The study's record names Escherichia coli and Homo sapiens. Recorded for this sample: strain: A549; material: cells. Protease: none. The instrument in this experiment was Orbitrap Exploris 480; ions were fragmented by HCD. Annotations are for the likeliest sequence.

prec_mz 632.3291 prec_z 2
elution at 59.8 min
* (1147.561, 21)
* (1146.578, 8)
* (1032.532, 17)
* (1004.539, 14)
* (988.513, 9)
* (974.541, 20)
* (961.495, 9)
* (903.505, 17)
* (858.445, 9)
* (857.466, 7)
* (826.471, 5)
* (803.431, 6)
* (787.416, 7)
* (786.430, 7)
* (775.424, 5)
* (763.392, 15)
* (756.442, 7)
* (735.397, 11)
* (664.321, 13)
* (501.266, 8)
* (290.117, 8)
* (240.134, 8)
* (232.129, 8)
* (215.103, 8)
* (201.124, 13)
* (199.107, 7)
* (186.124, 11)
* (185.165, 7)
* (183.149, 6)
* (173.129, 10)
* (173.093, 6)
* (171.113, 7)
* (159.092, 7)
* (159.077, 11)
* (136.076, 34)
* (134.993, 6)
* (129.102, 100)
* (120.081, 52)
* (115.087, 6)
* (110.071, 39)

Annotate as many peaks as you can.
y2 +NV	232.129
y5 +PTA	501.266
y7 +RV	756.442
y8 +F	903.505
y9 +A	974.541
b2 +TG	159.077
b3 +M	290.117
b6 +AFR	664.321
b7 +V	763.392
b9 +PT	961.495
b10 +A	1032.532
b11 +N	1146.578
y2-NH3	215.103
a7	735.397
a10	1004.539
immonium F	120.081

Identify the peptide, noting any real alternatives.
* TGMAFRVPTANV, confident

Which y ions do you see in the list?
y2, y5, y7, y8 and y9.

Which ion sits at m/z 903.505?
It is y8 at m/z 903.505: the last 8 residues (FRVPTANV), charge 1+.